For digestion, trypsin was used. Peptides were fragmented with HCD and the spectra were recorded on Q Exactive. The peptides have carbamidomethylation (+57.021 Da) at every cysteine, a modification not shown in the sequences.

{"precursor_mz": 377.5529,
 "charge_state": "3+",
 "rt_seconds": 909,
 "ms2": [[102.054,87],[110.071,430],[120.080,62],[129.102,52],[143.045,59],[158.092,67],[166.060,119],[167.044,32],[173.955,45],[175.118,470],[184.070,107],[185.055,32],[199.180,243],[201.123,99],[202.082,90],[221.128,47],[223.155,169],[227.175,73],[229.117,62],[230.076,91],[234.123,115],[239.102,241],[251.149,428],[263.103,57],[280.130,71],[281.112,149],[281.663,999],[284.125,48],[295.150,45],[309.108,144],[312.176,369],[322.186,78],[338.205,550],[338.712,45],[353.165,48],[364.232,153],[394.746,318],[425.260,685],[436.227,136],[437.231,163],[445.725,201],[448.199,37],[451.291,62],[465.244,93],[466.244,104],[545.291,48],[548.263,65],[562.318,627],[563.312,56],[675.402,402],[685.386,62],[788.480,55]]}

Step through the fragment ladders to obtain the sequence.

With a charge of 3+, the precursor at m/z 377.5529 amounts to 1129.637 Da as a neutral molecule.

The y ions, taken from the C-terminus, build up from water plus a proton (19.018):
y1 175.118: +156.100 = R
y2 312.176: +137.058 = H
y3 425.260: +113.084 = L/I
y4 562.318: +137.058 = H
y5 675.402: +113.084 = L/I
y6 788.480: +113.078 = L/I
Delta (MH+ - last y): 342.16 = possibly R + W

Partial sequence: [342.16]LLHLHR. Read L as L or I.

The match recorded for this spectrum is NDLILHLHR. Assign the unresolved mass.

The gap of 342.16 is NDL, calculated 342.154.
Calculated mass 1129.636 Da; observed 1129.637 Da.

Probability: 99%
Matched peaks:
175.12 → y1
312.18 → y2
425.26 → y3
562.32 → y4
281.66 → y4^2
675.40 → y5
338.21 → y5^2
788.48 → y6
394.75 → y6^2
451.29 → y7^2
230.08 → b2
158.09 → y1-NH3
295.15 → y2-NH3
545.29 → y4-NH3
202.08 → a2
199.18 → int. LI-CO
201.12 → int. DL-CO
223.16 → int. LH-CO
227.18 → int. LI
229.12 → int. DL
251.15 → int. LH
364.23 → int. ILH
110.07 → immonium H